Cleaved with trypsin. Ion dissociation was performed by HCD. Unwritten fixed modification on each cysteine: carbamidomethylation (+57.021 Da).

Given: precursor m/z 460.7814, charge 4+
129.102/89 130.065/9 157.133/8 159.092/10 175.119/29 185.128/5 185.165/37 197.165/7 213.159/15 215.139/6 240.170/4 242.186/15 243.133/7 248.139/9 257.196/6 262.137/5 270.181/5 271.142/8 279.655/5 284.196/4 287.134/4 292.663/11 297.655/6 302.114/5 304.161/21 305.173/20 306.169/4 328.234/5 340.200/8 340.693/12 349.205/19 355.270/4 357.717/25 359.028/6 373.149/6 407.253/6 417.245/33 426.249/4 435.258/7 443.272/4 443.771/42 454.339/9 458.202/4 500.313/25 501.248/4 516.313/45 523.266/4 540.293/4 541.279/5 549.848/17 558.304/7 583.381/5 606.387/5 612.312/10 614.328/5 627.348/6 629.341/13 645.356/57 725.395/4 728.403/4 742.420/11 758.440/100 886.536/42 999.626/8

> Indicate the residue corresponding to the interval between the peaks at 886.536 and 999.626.
Subtraction gives 113.090, which matches the residue mass of leucine or isoleucine (L/I) (113.084).

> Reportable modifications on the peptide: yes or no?
The answer is no.

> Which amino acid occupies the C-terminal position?
It is arginine (R).

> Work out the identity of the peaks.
{"175.119": "y1 +R", "304.161": "y2 +E", "417.245": "y3 +I", "516.313": "y4 +V", "645.356": "y5 +E", "758.440": "y6 +L", "886.536": "y7 +K", "443.771": "y7^2+", "999.626": "y8 +I", "500.313": "y8^2+", "549.848": "y9^2+ +V", "606.387": "y10^2+ +L", "257.196": "b2 +KK", "129.102": "b2^2+", "443.272": "b3 +W", "558.304": "b4 +D", "279.655": "b4^2+", "629.341": "b5 +A", "742.420": "b6 +L", "287.134": "y2-NH3", "627.348": "y5-H2O", "435.258": "y7-NH3^2+", "240.170": "b2-NH3", "426.249": "b3-NH3", "540.293": "b4-H2O", "541.279": "b4-NH3", "271.142": "b4-NH3^2+", "612.312": "b5-NH3", "306.169": "b5-H2O^2+", "725.395": "b6-NH3", "157.133": "int(AL-CO)", "185.128": "int(AL)", "185.165": "int(LV-CO)", "213.159": "int(LV)", "215.139": "int(LE-CO)", "242.186": "int(IK)", "243.133": "int(LE)", "284.196": "int(ALV)", "302.114": "int(WD)", "355.270": "int(IKL)", "373.149": "int(WDA)", "454.339": "int(LVIK)", "501.248": "int(KWDA)", "159.092": "immonium W"}

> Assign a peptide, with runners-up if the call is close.
KKWDALVIKLEVIER
Confidence in the match: 99%

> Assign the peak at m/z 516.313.
m/z 516.313 corresponds to y4, i.e. the last 4 residues (VIER), charge 1+.

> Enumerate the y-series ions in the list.
y1, y2, y3, y4, y5, y6, y7, y8, y9 and y10.

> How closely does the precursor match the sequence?
Calculated m/z: 460.7818; error: -0.9 ppm.